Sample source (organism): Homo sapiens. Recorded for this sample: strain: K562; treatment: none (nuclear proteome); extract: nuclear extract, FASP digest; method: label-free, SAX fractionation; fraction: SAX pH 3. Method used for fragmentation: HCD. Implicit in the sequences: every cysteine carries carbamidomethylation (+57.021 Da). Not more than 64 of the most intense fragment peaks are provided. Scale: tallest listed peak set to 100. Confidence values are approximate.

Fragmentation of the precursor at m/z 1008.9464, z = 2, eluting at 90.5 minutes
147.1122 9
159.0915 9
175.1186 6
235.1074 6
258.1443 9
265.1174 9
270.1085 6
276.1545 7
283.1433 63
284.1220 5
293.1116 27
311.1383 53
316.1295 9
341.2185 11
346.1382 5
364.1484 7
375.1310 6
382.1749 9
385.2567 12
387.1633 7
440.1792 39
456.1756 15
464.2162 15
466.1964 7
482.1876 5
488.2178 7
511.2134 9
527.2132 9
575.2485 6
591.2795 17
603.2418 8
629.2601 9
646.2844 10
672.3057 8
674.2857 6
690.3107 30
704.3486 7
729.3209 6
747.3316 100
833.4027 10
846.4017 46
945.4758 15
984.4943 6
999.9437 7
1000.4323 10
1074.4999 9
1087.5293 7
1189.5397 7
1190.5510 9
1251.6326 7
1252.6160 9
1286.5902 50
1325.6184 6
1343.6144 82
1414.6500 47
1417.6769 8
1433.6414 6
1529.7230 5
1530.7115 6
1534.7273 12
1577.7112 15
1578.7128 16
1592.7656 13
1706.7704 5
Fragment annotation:
147.1122	y1
276.1545	y2
464.2162	y4
690.3107	y6
747.3316	y7
846.4017	y8
945.4758	y9
1074.4999	y10
1189.5397	y11
1286.5902	y12
1343.6144	y13
672.3057	y13++
1414.6500	y14
1577.7112	y15
1706.7704	y16
311.1383	b2
440.1792	b3
603.2418	b4
674.2857	b5
258.1443	y2-H2O
575.2485	y5-H2O
729.3209	y7-H2O
283.1433	a2
646.2844	a5
999.9437	parent-H2O++
1000.4323	parent-NH3++
235.1074	internal YA
265.1174	internal YE-CO
270.1085	internal GPD
284.1220	internal GPE
293.1116	internal YE
346.1382	internal EYA-H2O
364.1484	internal EYA
456.1756	internal YEY
527.2132	internal YEYA
1190.5510	y11 13C
1578.7128	y15 13C
Proposed peptides: {"FYEYAGPDEVVGPEGMEK": 0.99}
Molecular formula: C91H129N19O31S; Theoretical neutral mass: 2015.8823 Da; Explained intensity: 78%